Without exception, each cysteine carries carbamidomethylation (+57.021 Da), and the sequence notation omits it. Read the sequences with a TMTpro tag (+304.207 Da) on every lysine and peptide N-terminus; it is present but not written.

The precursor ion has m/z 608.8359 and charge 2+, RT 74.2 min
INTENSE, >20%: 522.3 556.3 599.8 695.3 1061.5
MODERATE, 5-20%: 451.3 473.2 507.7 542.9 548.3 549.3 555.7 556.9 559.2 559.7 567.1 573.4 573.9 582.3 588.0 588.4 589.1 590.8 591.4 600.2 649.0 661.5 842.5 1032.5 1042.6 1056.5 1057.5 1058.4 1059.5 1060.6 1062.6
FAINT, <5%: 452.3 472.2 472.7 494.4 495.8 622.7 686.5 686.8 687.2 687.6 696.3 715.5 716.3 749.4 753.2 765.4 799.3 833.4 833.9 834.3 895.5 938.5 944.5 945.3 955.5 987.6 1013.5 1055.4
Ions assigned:
522.3 y4
765.4 y6 +QD
695.3 b3 +FQD
842.5 b4 +F
955.5 b5 +I
1042.6 b6 +S
938.5 b5-NH3
599.8 prec-H2O^2+
696.3 b3 isotope
Best candidate: FQDFISR, probability 95%
Monoisotopic mass: 1215.6573 Da
Precursor mass error: -0.0 ppm
Bond coverage: 5 of 6
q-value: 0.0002
Source protein: 4-carboxymuconolactone decarboxylase (KY5_7039c, A0A291QKK3)
Organism: Streptomyces formicae
Neutral mass: 1215.657 Da
Stretches of unproven order: Q2-D3

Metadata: Material from Streptomyces formicae was analysed. The sample: material: whole-cell biomass; medium: SFM agar; time: 5 days growth. The proteins had been digested by trypsin. The mass spectrometer used was Orbitrap Eclipse, with CID as the fragmentation method. MS2 resolution: low (0.5 m/z tolerance).